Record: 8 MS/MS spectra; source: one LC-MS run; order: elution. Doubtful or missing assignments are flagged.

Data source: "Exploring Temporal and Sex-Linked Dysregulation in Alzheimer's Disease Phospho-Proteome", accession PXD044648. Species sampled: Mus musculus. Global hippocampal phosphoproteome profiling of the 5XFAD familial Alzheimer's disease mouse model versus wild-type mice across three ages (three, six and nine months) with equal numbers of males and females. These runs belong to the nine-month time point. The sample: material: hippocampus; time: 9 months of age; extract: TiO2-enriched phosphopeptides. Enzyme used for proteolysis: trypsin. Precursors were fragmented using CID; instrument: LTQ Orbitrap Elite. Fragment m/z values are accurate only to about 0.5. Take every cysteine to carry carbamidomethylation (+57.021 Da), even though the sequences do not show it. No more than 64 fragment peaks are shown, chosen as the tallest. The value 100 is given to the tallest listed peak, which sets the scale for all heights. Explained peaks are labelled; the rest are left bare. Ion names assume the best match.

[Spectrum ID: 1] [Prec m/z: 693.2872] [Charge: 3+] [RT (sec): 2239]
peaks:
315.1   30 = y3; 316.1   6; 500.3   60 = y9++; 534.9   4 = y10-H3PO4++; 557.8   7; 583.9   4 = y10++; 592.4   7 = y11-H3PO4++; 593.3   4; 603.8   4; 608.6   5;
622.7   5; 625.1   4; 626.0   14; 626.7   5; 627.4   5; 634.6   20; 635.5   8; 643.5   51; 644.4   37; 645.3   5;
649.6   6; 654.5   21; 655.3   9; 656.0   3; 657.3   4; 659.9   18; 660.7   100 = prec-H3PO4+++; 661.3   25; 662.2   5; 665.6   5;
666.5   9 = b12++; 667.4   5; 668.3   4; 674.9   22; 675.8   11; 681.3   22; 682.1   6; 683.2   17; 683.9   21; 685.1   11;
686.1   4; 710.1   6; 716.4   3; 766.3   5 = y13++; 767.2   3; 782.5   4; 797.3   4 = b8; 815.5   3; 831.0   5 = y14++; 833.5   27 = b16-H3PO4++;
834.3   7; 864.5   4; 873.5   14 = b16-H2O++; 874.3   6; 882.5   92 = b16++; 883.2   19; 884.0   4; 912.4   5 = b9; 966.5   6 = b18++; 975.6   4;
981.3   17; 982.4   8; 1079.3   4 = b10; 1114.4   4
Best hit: GGSSEELHDS[+79.9663]PRDNSDPAK, 98%

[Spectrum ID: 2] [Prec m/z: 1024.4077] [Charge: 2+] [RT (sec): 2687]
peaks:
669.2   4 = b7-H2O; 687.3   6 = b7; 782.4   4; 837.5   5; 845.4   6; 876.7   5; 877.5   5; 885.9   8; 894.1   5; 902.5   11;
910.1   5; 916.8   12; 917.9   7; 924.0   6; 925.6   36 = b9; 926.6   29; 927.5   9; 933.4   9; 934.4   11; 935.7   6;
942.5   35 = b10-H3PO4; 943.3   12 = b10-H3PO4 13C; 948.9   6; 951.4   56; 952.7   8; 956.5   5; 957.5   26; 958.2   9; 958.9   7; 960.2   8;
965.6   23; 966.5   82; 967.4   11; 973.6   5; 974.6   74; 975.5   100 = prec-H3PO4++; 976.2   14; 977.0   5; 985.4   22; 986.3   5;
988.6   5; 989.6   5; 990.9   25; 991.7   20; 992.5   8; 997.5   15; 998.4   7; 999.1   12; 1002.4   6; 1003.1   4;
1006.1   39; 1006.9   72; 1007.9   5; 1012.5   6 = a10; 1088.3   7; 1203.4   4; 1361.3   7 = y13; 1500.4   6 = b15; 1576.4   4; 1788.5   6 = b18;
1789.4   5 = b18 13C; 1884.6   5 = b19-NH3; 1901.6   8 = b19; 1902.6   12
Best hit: ALASETNGT[+79.9663]DSN[+0.9840]GSNSSNIQ, 20%; alternatively ALASETNGT[+79.9663]DSNGSN[+0.9840]SSNIQ, 5%

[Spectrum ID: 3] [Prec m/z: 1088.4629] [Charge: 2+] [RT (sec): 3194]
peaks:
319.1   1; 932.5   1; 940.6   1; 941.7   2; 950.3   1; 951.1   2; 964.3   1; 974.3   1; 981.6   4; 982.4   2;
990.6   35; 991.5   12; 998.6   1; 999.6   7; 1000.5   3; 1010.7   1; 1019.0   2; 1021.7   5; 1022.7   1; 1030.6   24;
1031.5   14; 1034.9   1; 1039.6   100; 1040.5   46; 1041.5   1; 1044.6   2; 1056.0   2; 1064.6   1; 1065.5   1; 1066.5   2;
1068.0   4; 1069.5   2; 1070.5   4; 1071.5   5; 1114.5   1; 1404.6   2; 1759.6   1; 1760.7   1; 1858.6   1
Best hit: unidentified

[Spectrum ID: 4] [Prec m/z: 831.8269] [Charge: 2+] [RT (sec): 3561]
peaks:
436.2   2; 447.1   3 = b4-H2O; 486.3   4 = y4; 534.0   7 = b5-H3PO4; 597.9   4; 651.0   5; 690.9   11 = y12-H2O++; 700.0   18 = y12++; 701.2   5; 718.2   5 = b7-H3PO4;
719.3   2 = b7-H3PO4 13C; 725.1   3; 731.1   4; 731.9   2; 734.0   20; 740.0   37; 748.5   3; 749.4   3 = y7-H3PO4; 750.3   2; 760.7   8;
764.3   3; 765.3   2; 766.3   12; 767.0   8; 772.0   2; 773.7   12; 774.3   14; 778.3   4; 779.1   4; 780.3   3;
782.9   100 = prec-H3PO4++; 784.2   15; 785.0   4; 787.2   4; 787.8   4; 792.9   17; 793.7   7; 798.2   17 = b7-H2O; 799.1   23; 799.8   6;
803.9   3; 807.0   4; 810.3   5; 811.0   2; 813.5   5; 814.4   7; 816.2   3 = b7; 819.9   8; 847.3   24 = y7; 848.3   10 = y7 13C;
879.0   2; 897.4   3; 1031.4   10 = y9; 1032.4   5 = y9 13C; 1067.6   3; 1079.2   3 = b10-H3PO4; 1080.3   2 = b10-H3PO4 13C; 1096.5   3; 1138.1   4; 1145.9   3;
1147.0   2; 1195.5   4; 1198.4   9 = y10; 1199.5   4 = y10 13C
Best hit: S[+79.9663]PSLS[+79.9663]PSPPS[+79.9663]PIEK, 60%; alternatively SPS[+79.9663]LS[+79.9663]PSPPS[+79.9663]PIEK, 20%
The fragments leave the site open.

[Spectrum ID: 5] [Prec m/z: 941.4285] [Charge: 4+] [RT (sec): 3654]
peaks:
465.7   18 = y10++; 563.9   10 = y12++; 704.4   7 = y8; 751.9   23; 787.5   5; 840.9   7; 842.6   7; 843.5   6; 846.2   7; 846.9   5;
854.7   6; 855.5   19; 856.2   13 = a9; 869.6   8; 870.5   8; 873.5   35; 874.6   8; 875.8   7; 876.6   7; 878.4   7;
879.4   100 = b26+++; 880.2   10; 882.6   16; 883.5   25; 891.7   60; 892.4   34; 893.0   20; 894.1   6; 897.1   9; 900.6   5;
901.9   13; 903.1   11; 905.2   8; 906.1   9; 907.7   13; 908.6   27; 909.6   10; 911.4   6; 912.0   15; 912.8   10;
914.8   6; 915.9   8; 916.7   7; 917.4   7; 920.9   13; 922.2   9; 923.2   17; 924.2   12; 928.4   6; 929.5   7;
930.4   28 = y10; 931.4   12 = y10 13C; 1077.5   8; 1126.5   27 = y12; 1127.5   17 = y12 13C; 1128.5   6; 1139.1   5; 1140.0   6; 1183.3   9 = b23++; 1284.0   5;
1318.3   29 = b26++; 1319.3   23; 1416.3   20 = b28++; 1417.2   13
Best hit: S[+79.9663]PSSSPSSSAPEPQHSEHNLAAVAQAPVPEATGGAGDR with an M+2 precursor, 30%; alternatively SPSSS[+79.9663]PSSSAPEPQHSEHNLAAVAQAPVPEATGGAGDR with an M+2 precursor, 15%; alternatively SPSSSPSSS[+79.9663]APEPQHSEHNLAAVAQAPVPEATGGAGDR with an M+2 precursor, 5%
The fragments leave the site open.

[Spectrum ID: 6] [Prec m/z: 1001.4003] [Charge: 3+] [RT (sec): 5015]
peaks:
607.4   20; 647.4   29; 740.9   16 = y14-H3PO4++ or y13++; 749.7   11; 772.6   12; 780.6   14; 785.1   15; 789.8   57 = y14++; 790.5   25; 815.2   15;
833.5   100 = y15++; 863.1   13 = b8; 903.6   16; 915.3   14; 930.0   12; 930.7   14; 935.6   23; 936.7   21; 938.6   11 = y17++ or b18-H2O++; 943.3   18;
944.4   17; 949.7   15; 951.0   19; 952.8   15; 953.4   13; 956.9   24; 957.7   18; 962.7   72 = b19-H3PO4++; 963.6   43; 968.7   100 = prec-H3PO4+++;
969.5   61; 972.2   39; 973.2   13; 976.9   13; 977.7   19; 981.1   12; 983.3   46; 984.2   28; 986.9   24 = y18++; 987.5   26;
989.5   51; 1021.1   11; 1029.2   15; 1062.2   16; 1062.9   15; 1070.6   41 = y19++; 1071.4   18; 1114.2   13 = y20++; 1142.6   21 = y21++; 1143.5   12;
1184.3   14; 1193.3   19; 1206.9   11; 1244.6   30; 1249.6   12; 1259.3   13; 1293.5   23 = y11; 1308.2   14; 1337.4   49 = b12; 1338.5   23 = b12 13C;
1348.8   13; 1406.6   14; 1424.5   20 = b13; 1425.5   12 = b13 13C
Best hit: GYSYFTGSS[+79.9663]PPLSPSTPSES[+79.9663]PTFS[+79.9663]PGK, 45%; alternatively GYSYFTGSS[+79.9663]PPLSPST[+79.9663]PSES[+79.9663]PTFSPGK, 15%; alternatively GYSYFTGSS[+79.9663]PPLSPSTPSES[+79.9663]PT[+79.9663]FSPGK, 5%; alternatively GYSYFTGSS[+79.9663]PPLSPSTPS[+79.9663]ES[+79.9663]PTFSPGK, 5%
The fragments leave the site open.

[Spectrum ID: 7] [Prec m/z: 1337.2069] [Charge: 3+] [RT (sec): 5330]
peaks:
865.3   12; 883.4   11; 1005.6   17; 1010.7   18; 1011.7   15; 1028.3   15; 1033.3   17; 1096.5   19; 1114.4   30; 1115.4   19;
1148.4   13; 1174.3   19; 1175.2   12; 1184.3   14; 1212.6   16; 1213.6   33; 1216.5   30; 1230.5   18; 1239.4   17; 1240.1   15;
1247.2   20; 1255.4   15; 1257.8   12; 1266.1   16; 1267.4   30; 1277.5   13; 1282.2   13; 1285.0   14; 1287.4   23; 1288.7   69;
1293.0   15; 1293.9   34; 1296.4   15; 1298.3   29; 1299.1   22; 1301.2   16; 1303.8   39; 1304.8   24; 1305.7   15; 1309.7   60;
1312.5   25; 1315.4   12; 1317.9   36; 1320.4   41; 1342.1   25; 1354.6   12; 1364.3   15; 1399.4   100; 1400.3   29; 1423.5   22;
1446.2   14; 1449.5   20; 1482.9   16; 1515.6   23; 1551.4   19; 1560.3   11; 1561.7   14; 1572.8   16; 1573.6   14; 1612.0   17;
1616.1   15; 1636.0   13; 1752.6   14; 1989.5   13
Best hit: unidentified

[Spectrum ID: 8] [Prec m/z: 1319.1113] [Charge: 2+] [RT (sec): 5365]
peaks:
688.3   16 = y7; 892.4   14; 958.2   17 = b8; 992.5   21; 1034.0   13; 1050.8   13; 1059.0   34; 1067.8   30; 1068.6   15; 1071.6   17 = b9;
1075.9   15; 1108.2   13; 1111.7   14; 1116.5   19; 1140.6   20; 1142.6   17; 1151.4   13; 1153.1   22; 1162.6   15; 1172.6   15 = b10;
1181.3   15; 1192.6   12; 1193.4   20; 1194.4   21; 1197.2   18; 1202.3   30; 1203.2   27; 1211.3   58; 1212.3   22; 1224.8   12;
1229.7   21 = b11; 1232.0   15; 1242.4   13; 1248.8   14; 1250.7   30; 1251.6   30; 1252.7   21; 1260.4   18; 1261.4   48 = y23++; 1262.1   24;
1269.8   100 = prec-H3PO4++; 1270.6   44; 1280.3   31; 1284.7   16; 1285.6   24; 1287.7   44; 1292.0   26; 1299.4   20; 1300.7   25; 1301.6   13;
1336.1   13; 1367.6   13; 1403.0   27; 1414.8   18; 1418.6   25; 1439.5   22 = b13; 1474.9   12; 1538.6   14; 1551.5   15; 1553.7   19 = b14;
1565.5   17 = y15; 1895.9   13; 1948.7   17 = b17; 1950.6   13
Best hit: DTQYHPTDITGPLNLS[+79.9663]DPSVSTVV with an M+1 precursor, 75%